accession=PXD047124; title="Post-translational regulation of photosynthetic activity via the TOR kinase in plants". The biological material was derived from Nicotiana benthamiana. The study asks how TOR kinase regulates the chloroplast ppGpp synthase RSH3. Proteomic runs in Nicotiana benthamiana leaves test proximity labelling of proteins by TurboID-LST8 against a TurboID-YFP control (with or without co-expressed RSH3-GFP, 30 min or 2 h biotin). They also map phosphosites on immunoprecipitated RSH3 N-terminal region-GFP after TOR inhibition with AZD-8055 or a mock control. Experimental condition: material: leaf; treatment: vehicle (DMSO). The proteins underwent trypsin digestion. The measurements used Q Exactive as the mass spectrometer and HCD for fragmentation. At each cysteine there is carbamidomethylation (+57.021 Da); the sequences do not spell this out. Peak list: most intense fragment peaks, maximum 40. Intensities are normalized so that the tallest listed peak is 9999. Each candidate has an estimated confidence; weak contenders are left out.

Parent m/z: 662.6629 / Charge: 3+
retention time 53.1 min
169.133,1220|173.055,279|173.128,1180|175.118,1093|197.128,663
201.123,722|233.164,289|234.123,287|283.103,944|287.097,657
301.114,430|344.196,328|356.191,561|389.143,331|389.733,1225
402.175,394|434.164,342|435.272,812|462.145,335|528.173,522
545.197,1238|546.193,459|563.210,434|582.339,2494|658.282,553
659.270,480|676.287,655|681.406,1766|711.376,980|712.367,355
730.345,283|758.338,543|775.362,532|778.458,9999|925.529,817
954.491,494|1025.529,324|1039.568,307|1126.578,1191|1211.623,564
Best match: EGNFDLVGN[Deamidated]NFPVFFIR
Confidence: 0.85
Also possible: EGNFDLVGNN[Deamidated]FPVFFIR (prob. 0.10)
Molecular formula: C94H132N22O26
Precursor error: -0.7 ppm
Matched intensity: 77%
Cleavages seen: 11 of 16
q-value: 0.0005
Order taken from the database: E1-N3, F4-D5, G8-N9, F15-I16
Ions assigned under the best match:
y6 778.458
y4 582.339
y5 681.406
b5-H2O 545.197
y6++ 389.733
int PV-CO 169.133
y1 175.118
b3-H2O 283.103
y7 925.529
y3 435.272
int PV 197.128
int GN[Deamidated]N 287.097
b6 676.287
y10 1211.623
b6-H2O 658.282
b7-NH3 758.338
b7 775.362
b6-NH3 659.270
b5 563.210
b3 301.114
int GNFD 434.164
int FPV 344.196
y8 1039.568
int GN[Deamidated] 173.055